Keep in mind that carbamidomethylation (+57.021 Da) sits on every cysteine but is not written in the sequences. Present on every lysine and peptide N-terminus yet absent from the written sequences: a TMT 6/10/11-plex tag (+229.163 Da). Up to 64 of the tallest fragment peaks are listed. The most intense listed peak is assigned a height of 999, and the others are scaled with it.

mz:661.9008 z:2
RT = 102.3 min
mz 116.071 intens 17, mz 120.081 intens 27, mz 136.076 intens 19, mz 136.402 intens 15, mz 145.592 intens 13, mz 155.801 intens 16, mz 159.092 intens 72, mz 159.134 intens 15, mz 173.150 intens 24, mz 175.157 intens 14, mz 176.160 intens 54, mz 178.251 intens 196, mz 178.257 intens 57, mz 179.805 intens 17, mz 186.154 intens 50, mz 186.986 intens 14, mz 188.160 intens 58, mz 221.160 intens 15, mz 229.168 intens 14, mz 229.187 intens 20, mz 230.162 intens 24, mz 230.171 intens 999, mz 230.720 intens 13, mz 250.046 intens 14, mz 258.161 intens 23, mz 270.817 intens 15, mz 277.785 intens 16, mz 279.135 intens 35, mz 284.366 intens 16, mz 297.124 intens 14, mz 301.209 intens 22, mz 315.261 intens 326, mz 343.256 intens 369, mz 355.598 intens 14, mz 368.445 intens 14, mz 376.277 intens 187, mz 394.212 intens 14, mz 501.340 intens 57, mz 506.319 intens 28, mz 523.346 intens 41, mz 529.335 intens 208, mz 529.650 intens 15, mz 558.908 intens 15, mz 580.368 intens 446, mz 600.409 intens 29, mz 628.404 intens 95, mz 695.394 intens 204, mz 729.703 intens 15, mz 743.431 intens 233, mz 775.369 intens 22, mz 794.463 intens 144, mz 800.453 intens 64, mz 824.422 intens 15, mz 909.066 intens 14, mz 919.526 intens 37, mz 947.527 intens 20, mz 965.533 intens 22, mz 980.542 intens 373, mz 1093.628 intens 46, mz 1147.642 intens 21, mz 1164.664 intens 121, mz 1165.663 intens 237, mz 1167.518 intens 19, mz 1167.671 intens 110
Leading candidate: IWVDGFK - 99%
Modifications: only the fixed ones; Monoisotopic mass: 1321.7800 Da; Measured neutral mass: 1321.787 Da; Order not shown by the fragments: none
Peaks accounted for: y1 = 376.277 | y2 = 523.346 | y3 = 580.368 | y4 = 695.394 | y5 = 794.463 | y6 = 980.542 | b1 = 343.256 | b2 = 529.335 | b3 = 628.404 | b4 = 743.431 | b5 = 800.453 | b6 = 947.527 | y2-17 = 506.319 | a1 = 315.261 | a2 = 501.340 | a3 = 600.409 | a6 = 919.526 | immonium F = 120.081 | immonium W = 159.092 | tag ion = 230.171

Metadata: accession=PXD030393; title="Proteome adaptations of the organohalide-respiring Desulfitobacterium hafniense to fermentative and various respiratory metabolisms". Sample from Desulfitobacterium hafniense DCB-2. The sample: strain: DCB-2; material: cells; extract: OFF-Gel peptide fraction; fraction: 06. Cleaved with trypsin. The peptide ions were fragmented by HCD; the mass spectrometer was Orbitrap Fusion Lumos.